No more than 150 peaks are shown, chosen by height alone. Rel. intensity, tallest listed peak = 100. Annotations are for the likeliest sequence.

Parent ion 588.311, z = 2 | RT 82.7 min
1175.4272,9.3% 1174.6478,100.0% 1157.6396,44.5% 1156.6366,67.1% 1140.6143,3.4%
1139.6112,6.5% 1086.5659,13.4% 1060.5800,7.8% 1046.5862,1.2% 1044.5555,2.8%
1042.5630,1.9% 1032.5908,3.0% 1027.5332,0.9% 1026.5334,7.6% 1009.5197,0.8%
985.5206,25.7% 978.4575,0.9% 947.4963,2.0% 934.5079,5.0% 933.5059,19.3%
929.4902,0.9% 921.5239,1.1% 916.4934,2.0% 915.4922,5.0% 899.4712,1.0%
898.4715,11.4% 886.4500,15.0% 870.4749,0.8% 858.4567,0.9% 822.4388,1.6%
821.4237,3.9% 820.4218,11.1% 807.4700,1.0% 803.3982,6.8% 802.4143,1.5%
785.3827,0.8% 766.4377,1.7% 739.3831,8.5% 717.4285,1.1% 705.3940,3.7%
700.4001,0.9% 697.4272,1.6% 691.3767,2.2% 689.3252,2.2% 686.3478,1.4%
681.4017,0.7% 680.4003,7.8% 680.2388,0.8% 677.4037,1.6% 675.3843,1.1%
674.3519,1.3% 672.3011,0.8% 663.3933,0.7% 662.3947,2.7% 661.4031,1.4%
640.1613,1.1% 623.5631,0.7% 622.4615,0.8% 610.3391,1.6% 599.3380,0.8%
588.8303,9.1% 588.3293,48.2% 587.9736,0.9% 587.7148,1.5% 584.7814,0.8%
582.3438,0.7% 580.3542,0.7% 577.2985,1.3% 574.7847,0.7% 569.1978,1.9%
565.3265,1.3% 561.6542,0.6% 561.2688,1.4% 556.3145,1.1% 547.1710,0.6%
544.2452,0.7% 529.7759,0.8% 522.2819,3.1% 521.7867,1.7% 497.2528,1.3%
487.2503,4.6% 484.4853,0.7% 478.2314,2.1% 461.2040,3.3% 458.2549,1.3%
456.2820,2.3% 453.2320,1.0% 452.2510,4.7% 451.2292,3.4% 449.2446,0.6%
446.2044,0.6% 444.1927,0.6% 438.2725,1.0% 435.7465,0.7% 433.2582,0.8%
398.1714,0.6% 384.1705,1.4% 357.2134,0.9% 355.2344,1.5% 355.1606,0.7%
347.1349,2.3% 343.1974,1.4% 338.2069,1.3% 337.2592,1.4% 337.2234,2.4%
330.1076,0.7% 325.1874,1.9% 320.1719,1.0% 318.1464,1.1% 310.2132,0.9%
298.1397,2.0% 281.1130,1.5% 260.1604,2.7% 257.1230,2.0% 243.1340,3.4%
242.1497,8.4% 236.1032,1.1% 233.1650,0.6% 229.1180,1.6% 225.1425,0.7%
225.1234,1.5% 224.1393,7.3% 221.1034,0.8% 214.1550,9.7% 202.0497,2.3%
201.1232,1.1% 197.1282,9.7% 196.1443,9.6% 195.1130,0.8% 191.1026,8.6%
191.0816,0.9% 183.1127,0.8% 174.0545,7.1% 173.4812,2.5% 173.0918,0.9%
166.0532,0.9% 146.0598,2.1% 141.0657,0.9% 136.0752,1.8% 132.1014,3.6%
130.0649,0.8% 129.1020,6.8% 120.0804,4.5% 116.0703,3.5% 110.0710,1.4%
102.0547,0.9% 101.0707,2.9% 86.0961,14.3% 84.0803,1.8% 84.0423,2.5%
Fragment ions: 191.1026 y(2), 384.1705 b(3), 497.2528 b(4), 610.3391 b(5), 739.3831 b(6), 886.4500 b(7), 985.5206 b(8), 1086.5659 b(9), 173.0918 y(2)-H2O, 221.1034 b(2)-CH4SO, 320.1719 b(3)-CH4SO, 433.2582 b(4)-CH4SO, 675.3843 b(6)-CH4SO, 921.5239 b(8)-CH4SO, 582.3438 a(5), 858.4567 a(7), 556.3145 p-CH4SO^2, 86.0961 L/I immonium, 102.0547 E immonium, 110.0710 H immonium, 120.0804 F immonium
Interpretation: HM(ox)VLLEFVTA
Estimated confidence: confident, 99%
Runners-up: none close
Modifications: oxidation on M2 | Monoisotopic mass: 1174.6056 Da | Bonds covered: 7 of 9 | Protein match: Green fluorescent protein (GFP, P42212)

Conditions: Sample: Homo sapiens. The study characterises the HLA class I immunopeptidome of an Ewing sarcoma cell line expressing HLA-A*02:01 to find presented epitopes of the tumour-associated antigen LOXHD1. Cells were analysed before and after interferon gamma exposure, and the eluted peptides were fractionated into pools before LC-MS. The sample: run type: fraction series; strain: SK-N-MC expressing HLA-A*02:01; material: cells; health: Ewing sarcoma; treatment: untreated; extract: HLA class I peptides (bb7.2 immunoprecipitation); fraction: 2. Protease: none. Acquired on Orbitrap Fusion.